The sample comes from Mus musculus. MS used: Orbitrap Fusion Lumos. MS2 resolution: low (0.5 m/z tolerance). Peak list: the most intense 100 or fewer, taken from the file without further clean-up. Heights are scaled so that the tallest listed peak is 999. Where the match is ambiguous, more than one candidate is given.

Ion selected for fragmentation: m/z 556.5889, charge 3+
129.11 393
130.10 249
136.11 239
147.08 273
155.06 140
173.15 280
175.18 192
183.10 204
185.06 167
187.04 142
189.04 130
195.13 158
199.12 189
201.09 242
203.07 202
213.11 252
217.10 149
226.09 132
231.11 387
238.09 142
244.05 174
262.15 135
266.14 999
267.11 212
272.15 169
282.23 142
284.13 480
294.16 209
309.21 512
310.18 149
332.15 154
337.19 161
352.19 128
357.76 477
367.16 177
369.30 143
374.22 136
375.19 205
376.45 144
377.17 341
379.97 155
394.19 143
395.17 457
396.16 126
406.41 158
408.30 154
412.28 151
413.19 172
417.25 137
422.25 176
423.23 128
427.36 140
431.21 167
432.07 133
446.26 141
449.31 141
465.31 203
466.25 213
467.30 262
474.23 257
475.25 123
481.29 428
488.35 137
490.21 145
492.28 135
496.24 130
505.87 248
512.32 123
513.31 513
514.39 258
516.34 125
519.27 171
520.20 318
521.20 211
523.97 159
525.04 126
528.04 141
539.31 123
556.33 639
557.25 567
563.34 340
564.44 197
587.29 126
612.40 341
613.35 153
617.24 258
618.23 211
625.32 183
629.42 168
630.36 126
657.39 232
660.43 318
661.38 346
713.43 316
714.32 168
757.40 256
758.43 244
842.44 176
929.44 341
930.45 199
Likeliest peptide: ESLT(ph)EVSETVTQHK [0.50]; else ES(ph)LTEVSETVTQHK [0.40]; else ESLTEVS(ph)ETVTQHK [0.05]
The site of the modification is ambiguous.
Neutral mass: 1666.745 Da
Fragment assignments for the leading candidate: 129.11 -> y1-H2O+, 147.08 -> y1+, 189.04 -> a2+, 199.12 -> b2-H2O+, 217.10 -> b2+, 266.14 -> y2-H2O+, 284.13 -> y2+, 394.19 -> y3-H2O+, 412.28 -> y3+, 465.31 -> y8++, 496.24 -> y4-NH3+, 513.31 -> y4+, 523.97 -> parent-H3PO4+++, 612.40 -> y5+, 613.35 -> y5+ M+1, 713.43 -> y6+, 714.32 -> y6+ M+1, 842.44 -> y7+, 929.44 -> y8+, 930.45 -> y8+ M+1